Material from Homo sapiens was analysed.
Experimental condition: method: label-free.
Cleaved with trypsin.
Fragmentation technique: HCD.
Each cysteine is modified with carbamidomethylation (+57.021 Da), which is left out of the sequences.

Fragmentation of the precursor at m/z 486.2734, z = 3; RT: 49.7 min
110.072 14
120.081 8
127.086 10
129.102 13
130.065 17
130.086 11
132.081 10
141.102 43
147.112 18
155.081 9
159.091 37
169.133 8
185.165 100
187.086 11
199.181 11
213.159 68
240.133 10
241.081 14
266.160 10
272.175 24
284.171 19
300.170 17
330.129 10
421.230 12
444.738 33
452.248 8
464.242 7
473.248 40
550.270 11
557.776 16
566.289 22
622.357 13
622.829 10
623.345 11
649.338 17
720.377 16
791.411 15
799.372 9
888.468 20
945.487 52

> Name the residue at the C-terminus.
Lysine (K).

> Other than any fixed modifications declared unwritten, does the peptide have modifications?
No, none.

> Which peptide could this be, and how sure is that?
VLLWGPAAVEHHK
Certainty: high, 99%

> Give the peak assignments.
147.11 y1
284.17 y2
421.23 y3
550.27 y4
649.34 y5
720.38 y6
791.41 y7
888.47 y8
444.74 y8²⁺
945.49 y9
473.25 y9²⁺
566.29 y10²⁺
622.83 y11²⁺
213.16 b2
129.10 y1-H2O
130.09 y1-NH3
266.16 y2-H2O
464.24 y9-H2O²⁺
557.78 y10-NH3²⁺
185.17 a2
127.09 internal GP-CO
155.08 internal GP
240.13 internal PAA
272.18 internal LW-CO
300.17 internal LW
110.07 imm(H)
159.09 imm(W)

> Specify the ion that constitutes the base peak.
The ion observed at m/z 185.165 is a2. It represents the first 2 residues (VL), charge 1+, minus CO.

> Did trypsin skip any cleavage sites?
Count: 0.

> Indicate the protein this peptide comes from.
Nucleolar pre-ribosomal-associated protein 1 (URB1, O60287), residues 1563 to 1575.

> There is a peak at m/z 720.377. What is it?
The ion y6 gives the peak at m/z 720.377; it corresponds to the last 6 residues (AVEHHK), charge 1+.